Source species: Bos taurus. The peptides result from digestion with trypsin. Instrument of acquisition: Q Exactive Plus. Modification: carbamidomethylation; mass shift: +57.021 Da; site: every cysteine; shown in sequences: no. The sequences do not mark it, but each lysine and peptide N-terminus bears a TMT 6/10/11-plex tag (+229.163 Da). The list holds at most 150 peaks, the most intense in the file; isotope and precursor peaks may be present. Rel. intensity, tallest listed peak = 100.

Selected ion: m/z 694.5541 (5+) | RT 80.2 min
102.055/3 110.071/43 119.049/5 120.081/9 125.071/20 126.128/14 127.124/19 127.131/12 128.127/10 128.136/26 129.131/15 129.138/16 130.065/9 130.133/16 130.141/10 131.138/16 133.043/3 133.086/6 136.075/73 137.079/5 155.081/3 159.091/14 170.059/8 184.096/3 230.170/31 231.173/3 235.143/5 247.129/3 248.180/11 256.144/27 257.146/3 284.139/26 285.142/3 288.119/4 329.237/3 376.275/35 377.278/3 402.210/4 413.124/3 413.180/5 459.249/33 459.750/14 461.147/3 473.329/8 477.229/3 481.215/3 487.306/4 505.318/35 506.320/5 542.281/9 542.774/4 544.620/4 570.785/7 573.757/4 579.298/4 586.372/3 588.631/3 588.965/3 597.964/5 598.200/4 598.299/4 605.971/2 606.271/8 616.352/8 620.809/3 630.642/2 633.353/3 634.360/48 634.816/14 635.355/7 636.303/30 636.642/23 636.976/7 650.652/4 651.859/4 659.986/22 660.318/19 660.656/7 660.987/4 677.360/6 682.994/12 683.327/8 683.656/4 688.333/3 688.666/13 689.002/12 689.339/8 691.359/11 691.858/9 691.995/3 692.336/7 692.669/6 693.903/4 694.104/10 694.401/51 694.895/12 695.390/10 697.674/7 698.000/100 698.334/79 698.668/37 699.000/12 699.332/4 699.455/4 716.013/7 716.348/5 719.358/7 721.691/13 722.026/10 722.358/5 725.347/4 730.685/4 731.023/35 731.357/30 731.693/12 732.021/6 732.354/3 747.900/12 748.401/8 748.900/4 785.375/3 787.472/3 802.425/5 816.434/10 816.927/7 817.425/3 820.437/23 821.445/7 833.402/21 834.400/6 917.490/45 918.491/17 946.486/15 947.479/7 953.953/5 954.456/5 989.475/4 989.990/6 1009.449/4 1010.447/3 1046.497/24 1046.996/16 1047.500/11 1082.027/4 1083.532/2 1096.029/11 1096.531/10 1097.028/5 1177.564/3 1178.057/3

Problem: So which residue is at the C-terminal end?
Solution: It is lysine (K).

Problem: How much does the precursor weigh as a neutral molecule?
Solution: 3467.734 Da, found by subtracting 1.00728 from the m/z and multiplying the difference by 5.

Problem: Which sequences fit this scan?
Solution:
1) SCEINIHGQILHCDANVYVVPWEEK: 0.99

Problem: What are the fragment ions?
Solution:
imm(E): 102.055
imm(H): 110.071
reporter: 126.128
reporter: 127.124
reporter: 127.131
reporter: 128.127
reporter: 128.136
reporter: 129.131
reporter: 129.138
reporter: 130.133
reporter: 130.141
reporter: 131.138
imm(C(cam)): 133.043
imm(Y): 136.075
imm(Y) M+1: 137.079
imm(W): 159.091
whole tag: 230.170
whole tag M+1: 231.173
int(PW-CO): 256.144
int(PW-CO) M+1: 257.146
int(PW): 284.139
int(PW) M+1: 285.142
y1: 376.275
y1 M+1: 377.278
y4-NH3^2: 402.210
int(HCD): 413.124
int(PWE): 413.180
y5^2: 459.249
y5^2 M+1: 459.750
int(CDAN): 461.147
b2: 477.229
y2-H2O: 487.306
y2: 505.318
y2 M+1: 506.320
b7^2: 542.281
b12^3: 544.620
b8^2: 570.785
b13^3: 597.964
b13^3 M+1: 598.299
b3: 606.271
y3-H2O: 616.352
y3: 634.360
b9^2: 634.816
b14^3: 636.303
b14^3 M+1: 636.642
b14^3 M+2: 636.976
b15^3: 659.986
b15^3 M+1: 660.318
b15^3 M+2: 660.656
b15^3 M+3: 660.987
b10^2: 691.359
b10^2 M+1: 691.858
b16^3: 698.000
b16^3 M+1: 698.334
b16^3 M+2: 698.668
b16^3 M+3: 699.000
b4: 719.358
b17^3: 731.023
b17^3 M+1: 731.357
b17^3 M+2: 731.693
b17^3 M+3: 732.021
b11^2: 747.900
b11^2 M+1: 748.401
b11^2 M+2: 748.900
b18^3: 785.375
y4-H2O: 802.425
b12^2: 816.434
y4: 820.437
y4 M+1: 821.445
b5: 833.402
b5 M+1: 834.400
y5: 917.490
a6: 918.491
b6: 946.486
b14^2: 953.953
b14^2 M+1: 954.456
b15^2: 989.475
b16^2: 1046.497
b16^2 M+1: 1046.996
b16^2 M+2: 1047.500
b17^2: 1096.029
b17^2 M+1: 1096.531
b17^2 M+2: 1097.028
b18^2: 1177.564
b18^2 M+1: 1178.057

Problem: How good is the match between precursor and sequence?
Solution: Against the calculated m/z of 694.5547, the error is -0.9 ppm.

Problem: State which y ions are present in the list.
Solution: y1, y2, y3, y4 and y5.

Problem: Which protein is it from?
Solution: Kininogen-2 (KNG2, P01045), residues 336 to 360; it is shared, with other genes numbering 1.